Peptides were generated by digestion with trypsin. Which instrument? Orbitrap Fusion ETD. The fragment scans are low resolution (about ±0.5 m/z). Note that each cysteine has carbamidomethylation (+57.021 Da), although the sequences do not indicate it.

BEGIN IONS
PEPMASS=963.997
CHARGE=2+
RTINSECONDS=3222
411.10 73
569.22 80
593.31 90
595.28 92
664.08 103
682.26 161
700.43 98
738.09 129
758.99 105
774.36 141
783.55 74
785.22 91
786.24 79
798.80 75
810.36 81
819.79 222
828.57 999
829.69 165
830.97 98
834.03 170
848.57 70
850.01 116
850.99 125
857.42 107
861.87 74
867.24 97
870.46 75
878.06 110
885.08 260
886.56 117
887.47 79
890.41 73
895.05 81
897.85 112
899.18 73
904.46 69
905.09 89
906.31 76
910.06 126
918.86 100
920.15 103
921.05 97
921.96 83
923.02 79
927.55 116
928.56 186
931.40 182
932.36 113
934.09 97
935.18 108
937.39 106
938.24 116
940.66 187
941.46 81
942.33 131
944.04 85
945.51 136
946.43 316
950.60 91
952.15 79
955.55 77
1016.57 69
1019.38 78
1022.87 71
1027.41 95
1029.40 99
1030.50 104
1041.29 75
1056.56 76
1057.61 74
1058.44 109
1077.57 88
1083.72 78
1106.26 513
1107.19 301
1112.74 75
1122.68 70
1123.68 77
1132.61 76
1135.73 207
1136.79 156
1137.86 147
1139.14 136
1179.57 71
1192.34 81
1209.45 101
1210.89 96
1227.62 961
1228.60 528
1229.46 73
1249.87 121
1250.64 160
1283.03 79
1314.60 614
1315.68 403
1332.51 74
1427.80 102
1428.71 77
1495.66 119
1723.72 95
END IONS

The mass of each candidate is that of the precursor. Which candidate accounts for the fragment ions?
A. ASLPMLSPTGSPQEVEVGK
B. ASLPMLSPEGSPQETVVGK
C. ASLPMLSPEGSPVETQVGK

Option A. Totals of matched b and y ions: 12 for A, 10 for B and 10 for C.

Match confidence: 99%
Assigned peaks:
ion	m/z
b6-H2O	595.28
b7-H2O	682.26
b7	700.43
y16^2+	828.57
y8-H2O	867.24
y17^2+ or y8	885.08
y18^2+	928.56
b10-H2O	937.39
y10	1029.40
y12-H2O	1209.45
y12	1227.62
y12 13C	1228.60
y13	1314.60
y13 13C	1315.68
y14	1427.80
y14 13C	1428.71
b15	1495.66
b17	1723.72